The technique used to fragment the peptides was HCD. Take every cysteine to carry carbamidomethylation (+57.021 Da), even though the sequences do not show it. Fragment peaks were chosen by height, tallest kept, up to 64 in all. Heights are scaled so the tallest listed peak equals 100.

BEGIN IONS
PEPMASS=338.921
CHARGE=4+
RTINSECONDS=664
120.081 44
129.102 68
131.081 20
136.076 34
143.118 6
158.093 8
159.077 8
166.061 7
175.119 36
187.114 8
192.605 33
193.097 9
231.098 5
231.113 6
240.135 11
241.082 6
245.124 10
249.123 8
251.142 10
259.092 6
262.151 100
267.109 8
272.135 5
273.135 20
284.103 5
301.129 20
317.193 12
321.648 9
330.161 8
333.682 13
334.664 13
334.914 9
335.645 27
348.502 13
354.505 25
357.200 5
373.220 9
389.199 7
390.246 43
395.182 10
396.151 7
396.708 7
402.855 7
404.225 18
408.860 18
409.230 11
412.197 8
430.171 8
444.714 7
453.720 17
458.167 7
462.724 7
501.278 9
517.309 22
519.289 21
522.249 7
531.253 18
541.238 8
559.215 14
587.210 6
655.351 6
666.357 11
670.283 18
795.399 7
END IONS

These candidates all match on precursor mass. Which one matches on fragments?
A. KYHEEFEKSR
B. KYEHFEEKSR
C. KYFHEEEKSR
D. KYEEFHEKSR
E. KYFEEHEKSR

A, KYHEEFEKSR. Match counts for b and y ions: 11 for A, 8 for B, 7 for C, 7 for D and 7 for E.

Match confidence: 99%
Fragment matches:
- 262.15: y2
- 120.08: imm. F
- 390.25: y3
- 175.12: y1
- 136.08: imm. Y
- 335.65: b5-NH3++
- 354.51: y8+++
- 519.29: y4
- 273.14: YH-CO internal
- 301.13: YH internal
- 408.86: y9+++
- 670.28: b5-NH3
- 531.25: y8++
- 453.72: y7-H2O++
- 559.22: YHEE internal
- 333.68: y5++
- 334.66: precursor-NH3++++
- 666.36: y5
- 245.12: y2-NH3
- 251.14: y4-H2O++
- 501.28: y4-H2O
- 334.91: precursor-NH3++++ iso1
- 373.22: y3-NH3
- 158.09: y1-NH3
- 541.24: b4-NH3
- 412.20: b3-NH3
- 267.11: HE internal
- 187.11: y3-NH3++
- 430.17: YHE internal
- 462.72: y7++
- 389.20: y6-H2O++
- 396.15: HEE internal
- 522.25: y8-H2O++
- 795.40: y6
- 241.08: EE-H2O internal
- 259.09: EE internal
- 231.10: EE-CO internal